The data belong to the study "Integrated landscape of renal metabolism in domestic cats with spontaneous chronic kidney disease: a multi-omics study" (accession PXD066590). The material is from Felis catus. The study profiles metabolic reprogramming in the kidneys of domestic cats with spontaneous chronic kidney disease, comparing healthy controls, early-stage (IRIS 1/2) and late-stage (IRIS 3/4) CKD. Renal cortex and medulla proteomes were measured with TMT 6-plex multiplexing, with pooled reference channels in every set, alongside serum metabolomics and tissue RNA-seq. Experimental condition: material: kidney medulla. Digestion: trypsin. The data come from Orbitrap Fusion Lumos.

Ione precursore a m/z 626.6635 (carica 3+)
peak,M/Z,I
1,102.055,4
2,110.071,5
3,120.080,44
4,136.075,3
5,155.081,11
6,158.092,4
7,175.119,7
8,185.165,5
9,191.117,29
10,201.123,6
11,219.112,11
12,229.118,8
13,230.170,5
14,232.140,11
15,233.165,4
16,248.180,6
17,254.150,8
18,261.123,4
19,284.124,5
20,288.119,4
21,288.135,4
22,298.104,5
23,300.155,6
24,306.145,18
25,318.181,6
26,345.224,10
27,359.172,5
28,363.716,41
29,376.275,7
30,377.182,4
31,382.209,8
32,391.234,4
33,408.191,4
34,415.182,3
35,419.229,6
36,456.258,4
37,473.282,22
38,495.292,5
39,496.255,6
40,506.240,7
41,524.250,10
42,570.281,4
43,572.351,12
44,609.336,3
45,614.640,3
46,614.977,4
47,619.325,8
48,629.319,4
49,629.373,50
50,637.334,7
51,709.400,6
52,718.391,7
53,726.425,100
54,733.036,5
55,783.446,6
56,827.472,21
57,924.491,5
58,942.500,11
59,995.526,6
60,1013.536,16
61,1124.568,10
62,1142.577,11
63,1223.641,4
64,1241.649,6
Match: AFTGFIVEADTPGVQIGR
Confidence: 99%
Chemical formula: C85H132N22O26 | Monoisotopic mass: 1876.9683 Da | Mass error: +0.2 ppm | Matched intensity: 88% | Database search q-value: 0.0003 | Protein: Medium-chain specific acyl-CoA dehydrogenase, mitochondrial (ALDH1A3, A0ABI7Y1A1) | Location: 278-295 | Organism: Felis catus | Order taken from the database: A1-F2, T3-G4
Identified fragments: [(726.425, "y7"), (629.373, "y6"), (120.080, "Imm-F"), (363.716, "y7^2"), (191.117, "a2"), (473.282, "y4"), (827.472, "y8"), (306.145, "internal FTG"), (1013.536, "y10"), (572.351, "y5"), (155.081, "internal PG"), (232.140, "y2"), (942.500, "y9"), (1142.577, "y11"), (219.112, "b2"), (345.224, "y3"), (1124.568, "y11-18"), (524.250, "b5"), (382.209, "internal PGVQ"), (254.150, "internal PGV"), (229.118, "internal VE"), (619.325, "b6-18"), (175.119, "y1"), (637.334, "b6"), (718.391, "b7-18"), (506.240, "b5-18"), (709.400, "y7-17"), (318.181, "internal GFI"), (496.255, "a5"), (995.526, "y10-18"), (201.123, "internal VE-28"), (1241.649, "y12"), (300.155, "internal VEA"), (419.229, "internal TGFI"), (924.491, "y9-18"), (359.172, "b4-18"), (495.292, "internal PGVQI"), (102.055, "Imm-E"), (456.258, "y4-17"), (288.135, "internal FTG-18"), (1223.641, "y12-18"), (158.092, "y1-17"), (377.182, "b4"), (288.119, "internal ADT"), (415.182, "internal VEAD"), (609.336, "a6")]